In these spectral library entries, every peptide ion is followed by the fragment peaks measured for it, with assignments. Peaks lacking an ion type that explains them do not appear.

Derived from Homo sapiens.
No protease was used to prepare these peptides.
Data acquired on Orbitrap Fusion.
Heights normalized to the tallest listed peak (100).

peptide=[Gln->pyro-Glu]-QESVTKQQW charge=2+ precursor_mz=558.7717
159.092 44 W immonium
205.098 68 y1+
241.082 31 b2+
310.105 19 b3-H2O+
315.146 30 y2-H2O+
316.130 37 y2-NH3+
328.114 33 b3+
358.209 34 int(TKQ)
443.204 30 y3-H2O+
444.188 41 y3-NH3+
486.268 21 int(TKQQ)
510.220 19 b5-H2O+
528.231 62 b5+
589.311 41 y4+
673.331 55 y5-NH3+
690.358 100 y5+
766.375 50 b7-H2O+
784.386 53 b7+
912.445 24 b8+
ID confidence: 0.99

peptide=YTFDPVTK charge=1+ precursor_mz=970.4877
147.113 3 y1+
169.134 15 int(PV-CO)
197.129 16 int(PV)
213.087 3 int(DP)
230.151 11 y2-H2O+
237.124 14 a2+
248.161 43 y2+
265.119 18 b2+
280.166 5 int(PVT-H2O)
298.177 19 int(PVT)
312.156 5 int(DPV)
347.229 8 y3+
360.156 4 int(FDP)
364.151 10 int(TFD)
413.204 3 int(DPVT)
426.272 10 y4-H2O+
444.283 100 y4+
461.205 3 int(TFDP)
509.204 7 b4-H2O+
527.215 20 b4+
559.309 8 y5+
606.254 3 b5-H2O+
624.268 8 b5+
705.325 3 b6-H2O+
706.378 6 y6+
723.334 5 b6+
807.424 3 y7+
824.384 3 b7+
952.480 6 prec-H2O+
ID confidence: 0.99

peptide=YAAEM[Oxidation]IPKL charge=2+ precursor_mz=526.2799
132.102 4 y1+
136.076 100 Y immonium
207.113 62 a2+
226.155 40 int(PK)
235.108 25 b2+
260.197 10 y2+
277.086 6 int(EM[Oxidation])
348.122 19 int(AEM[Oxidation])
357.250 65 y3+
419.160 4 int(AAEM[Oxidation])
470.336 7 y4+
617.373 4 y5+
746.415 5 y6+
753.448 19 y7-CH4SO+
817.451 38 y7+
824.487 10 y8-CH4SO+
888.491 25 y8+
ID confidence: 0.99

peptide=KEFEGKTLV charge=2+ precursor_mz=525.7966
120.081 21 F immonium
231.171 27 y2+
240.135 43 b2-H2O+
241.119 17 b2-NH3+
258.145 16 b2+
315.167 17 int(EGK)
401.709 17 b7-H2O++
405.214 15 b3+
462.236 23 int(FEGK)
517.336 29 y5+
534.258 18 b4+
563.284 39 a5+
591.279 32 b5+
719.375 100 b6+
793.447 50 y7+
802.411 16 b7-H2O+
820.423 34 b7+
922.490 32 y8+
933.507 39 b8+
ID confidence: 0.99

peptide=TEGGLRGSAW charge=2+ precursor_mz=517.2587
102.055 2 E immonium
203.103 25 a2+
205.098 7 y1+
231.098 7 b2+
276.134 1 y2+
384.237 3 int(GGLR)
559.262 1 y5-NH3+
576.287 1 y5+
614.326 1 b6+
689.374 2 y6+
730.388 5 a8+
746.394 9 y7+
758.380 3 b8+
785.405 3 y8-H2O+
801.422 19 a9+
803.417 100 y8+
829.420 5 b9+
914.449 4 y9-H2O+
932.459 11 y9+
ID confidence: 0.99